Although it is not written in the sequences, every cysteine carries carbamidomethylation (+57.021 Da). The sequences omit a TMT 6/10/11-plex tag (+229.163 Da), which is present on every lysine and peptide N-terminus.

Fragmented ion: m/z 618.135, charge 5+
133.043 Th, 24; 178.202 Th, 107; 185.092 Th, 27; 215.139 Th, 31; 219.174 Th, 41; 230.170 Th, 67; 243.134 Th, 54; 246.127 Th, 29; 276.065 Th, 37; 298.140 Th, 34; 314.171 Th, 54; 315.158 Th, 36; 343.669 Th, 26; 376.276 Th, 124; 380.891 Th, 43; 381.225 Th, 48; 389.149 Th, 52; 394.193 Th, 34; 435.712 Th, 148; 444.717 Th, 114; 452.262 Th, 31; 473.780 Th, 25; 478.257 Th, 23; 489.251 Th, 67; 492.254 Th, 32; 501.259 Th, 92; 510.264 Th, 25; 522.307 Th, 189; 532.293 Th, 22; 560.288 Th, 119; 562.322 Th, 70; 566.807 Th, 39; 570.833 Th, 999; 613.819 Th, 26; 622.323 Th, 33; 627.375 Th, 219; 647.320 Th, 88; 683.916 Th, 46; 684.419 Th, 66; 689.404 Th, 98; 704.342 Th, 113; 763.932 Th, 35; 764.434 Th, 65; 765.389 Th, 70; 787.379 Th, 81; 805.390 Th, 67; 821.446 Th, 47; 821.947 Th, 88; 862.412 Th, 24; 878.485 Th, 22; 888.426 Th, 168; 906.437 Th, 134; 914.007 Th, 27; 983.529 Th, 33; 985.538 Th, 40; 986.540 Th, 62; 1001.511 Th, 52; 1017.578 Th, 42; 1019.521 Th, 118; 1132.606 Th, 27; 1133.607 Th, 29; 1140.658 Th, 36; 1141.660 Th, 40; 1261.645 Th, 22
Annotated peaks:
376.28	y1
689.40	y4
473.78	y6^2
522.31	y7^2
1140.66	y8
570.83	y8^2
380.89	y8^3
627.38	y9^2
683.92	y10^2
763.93	y11^2
821.45	y12^2
489.25	b3
560.29	b4
647.32	b5
704.34	b6
805.39	b7
906.44	b8
1019.52	b9
1132.61	b10
1261.65	b11
562.32	y8-17^2
787.38	b7-18
888.43	b8-18
1001.51	b9-18
532.29	a4
215.14	internal-TL
243.13	internal-LE
276.07	internal-DC
314.17	internal-LEA
389.15	internal-LDC
452.26	internal-PPTR
133.04	C(cam) immonium
230.17	tag ion
381.23	y8^3+i
684.42	y10^2+i
764.43	y11^2+i
821.95	y12^2+i
1133.61	b10+i
1141.66	y8+i
Possible identities: {"DGSASGTTLLEALDCILPPTRPTDK": 0.99}
Molecular formula: C127[13C]8H226N32[15N]2O45S; Calculated monoisotopic mass: 3085.6371 Da; Bonds covered: 18 of 24; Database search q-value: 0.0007; Order not fixed by the main ion series: D1-S3, A12-L13, T20-R21, P22-D24

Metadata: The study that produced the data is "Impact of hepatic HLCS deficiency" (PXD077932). Sample from Mus musculus. The sample: run type: fraction series; material: liver; genotype: Hlcs floxed; time: 24 h fasted; tmt mix: eGFP-injected control and iCre-injected Hlcs liver knockout; fraction: 9. Proteins were proteolysed with trypsin. How were the spectra acquired? On Orbitrap Fusion Lumos, using HCD.